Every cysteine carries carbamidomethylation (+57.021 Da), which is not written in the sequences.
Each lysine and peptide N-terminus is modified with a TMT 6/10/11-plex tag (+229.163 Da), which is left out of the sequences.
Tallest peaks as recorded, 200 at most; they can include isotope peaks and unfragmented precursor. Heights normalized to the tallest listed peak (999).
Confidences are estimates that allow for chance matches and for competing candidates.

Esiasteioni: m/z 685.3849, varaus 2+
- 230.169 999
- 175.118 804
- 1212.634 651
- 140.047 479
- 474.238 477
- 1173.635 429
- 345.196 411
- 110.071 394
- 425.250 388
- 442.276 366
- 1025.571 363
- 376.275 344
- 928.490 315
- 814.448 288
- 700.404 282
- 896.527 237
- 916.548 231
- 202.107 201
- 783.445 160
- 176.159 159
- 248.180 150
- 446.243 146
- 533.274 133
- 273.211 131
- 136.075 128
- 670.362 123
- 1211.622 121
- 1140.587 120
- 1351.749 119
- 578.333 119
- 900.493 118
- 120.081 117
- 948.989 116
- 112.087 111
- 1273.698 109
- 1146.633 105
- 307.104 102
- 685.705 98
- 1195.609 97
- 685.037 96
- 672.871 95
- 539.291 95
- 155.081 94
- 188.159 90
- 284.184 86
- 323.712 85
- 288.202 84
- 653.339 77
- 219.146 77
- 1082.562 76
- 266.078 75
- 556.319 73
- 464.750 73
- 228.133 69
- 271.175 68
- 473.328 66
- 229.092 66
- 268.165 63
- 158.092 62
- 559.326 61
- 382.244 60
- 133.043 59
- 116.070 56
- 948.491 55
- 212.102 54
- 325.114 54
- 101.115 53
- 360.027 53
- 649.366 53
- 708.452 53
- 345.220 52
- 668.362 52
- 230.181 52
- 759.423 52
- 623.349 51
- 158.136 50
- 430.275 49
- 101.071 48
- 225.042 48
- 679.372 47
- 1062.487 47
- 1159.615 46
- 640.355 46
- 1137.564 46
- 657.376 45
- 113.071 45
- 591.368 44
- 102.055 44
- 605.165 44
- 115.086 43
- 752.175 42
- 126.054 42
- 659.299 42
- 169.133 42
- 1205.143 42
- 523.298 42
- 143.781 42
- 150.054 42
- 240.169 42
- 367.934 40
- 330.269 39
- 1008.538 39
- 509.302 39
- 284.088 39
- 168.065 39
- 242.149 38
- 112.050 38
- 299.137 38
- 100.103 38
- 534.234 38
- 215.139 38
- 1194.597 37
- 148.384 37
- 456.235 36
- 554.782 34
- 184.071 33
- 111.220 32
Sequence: DEIINNPGLR (prob. 99%)
Formula: C56[13C]4H101N16[15N]O19
Calculated mass: 1368.7564 Da
Matched intensity: 44%
Bond coverage: 9 of 9
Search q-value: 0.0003
Source protein: Gamma-glutamyltransferase (NEMVEDRAFT_v1g202733, A7RVG4)
Protein positions: 186-195
Order not shown by the fragments: none
Identified fragments:
102.06  E immonium
112.09  R-NH3 immonium
158.09  y1-NH3
175.12  y1
230.17  tag ion
268.17  internal PGL
271.18  y2-NH3
288.20  y2
345.20  b1
345.22  y3
425.25  y4-NH3
442.28  y4
446.24  a2
474.24  b2
539.29  y5-NH3
556.32  y5
559.33  a3
653.34  y6-NH3
670.36  y6
700.40  b4
783.45  y7
814.45  b5
896.53  y8
900.49  a6
928.49  b6
1008.54  y9-NH3
1025.57  y9
1082.56  b8

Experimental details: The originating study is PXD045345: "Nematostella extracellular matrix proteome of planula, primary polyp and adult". The sample comes from Nematostella vectensis. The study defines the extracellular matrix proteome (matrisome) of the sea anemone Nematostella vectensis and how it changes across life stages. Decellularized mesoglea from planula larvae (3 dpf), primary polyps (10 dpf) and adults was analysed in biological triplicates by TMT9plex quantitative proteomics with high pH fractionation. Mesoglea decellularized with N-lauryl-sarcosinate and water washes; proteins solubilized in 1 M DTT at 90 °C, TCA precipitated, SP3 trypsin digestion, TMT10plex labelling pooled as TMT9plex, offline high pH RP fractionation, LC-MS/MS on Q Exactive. Sample details: material: decellularized mesoglea (extracellular matrix). Digestion was done with trypsin. Spectra from Q Exactive.